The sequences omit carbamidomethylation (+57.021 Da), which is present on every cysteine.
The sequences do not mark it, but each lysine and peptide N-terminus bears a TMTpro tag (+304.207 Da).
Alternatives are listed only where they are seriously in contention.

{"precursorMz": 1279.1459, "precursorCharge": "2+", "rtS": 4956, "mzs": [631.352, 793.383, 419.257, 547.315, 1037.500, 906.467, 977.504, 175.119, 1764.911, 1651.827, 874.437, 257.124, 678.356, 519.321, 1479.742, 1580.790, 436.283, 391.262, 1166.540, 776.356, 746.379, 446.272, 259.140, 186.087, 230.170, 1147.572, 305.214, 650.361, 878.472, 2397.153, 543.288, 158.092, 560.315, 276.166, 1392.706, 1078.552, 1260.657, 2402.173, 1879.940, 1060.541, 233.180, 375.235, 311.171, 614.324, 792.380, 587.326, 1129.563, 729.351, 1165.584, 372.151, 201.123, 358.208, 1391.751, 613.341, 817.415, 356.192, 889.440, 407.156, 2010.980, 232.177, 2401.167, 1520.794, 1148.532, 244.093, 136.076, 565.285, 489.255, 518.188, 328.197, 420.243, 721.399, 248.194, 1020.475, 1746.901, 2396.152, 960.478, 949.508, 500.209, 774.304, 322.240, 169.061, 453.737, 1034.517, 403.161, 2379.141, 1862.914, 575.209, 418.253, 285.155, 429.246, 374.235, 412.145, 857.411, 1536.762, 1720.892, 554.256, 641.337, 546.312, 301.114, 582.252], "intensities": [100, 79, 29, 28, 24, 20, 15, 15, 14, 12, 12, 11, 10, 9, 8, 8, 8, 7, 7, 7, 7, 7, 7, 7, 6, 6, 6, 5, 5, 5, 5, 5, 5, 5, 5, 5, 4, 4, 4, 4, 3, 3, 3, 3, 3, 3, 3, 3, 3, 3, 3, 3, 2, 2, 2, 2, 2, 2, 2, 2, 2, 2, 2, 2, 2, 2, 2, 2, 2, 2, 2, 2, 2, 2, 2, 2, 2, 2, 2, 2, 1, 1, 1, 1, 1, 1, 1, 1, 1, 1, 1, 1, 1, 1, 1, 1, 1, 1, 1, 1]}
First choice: NQMDIATSLLEYGADANAVTR
Estimated probability: 99%
Formula: C102[13C]7H178N28[15N]2O38S; Theoretical neutral mass: 2556.2815 Da; Precursor error: -1.6 ppm; Explained intensity: 87%; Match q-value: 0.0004; Stretches of unproven order: none
Peak identities: imm. Y (136.076); y(1)-17 (158.092); y(1) (175.119); int(AN) (186.087); int(SL) (201.123); int(GAD) (244.093); int(ANA) (257.124); y(2)-17 (259.140); y(2) (276.166); int(NAV) (285.155); int(DAN) (301.114); cleaved tag (305.214); int(ANAV) (356.192); y(3)-17 (358.208); int(ADAN) (372.151); y(3) (375.235); a(1) (391.262); int(YGAD) (407.156); b(1) (419.257); y(4)-17 (429.246); y(4) (446.272); a(2) (519.321); y(5)-17 (543.288); b(2) (547.315); y(5) (560.315); y(6)-18 (613.341); y(6)-17 (614.324); y(6) (631.352); a(3) (650.361); b(3) (678.356); y(7)-17 (729.351); y(7) (746.379); b(4)-17 (776.356); b(4) (793.383); y(8) (817.415); y(9)-17 (857.411); y(9) (874.437); a(5) (878.472); b(5)-17 (889.440); b(5) (906.467); a(6) (949.508); b(6)-17 (960.478); b(6) (977.504); y(10)-17 (1020.475); y(10) (1037.500); b(7)-18 (1060.541); b(7) (1078.552); b(8)-18 (1147.572); y(11)-18 (1148.532); b(8) (1165.584); y(11) (1166.540); b(9)-18 (1260.657); b(10) (1391.751); y(13) (1392.706); y(14) (1479.742); b(11) (1520.794); y(15) (1580.790); y(16) (1651.827); y(17)-18 (1746.901); y(17) (1764.911); y(18)-17 (1862.914); y(18) (1879.940); y(19) (2010.980)

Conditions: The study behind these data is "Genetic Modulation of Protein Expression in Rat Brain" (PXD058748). Species: Rattus norvegicus. Cleavage enzyme: trypsin. Mass spectrometer: Orbitrap Fusion. Fragmentation method: HCD.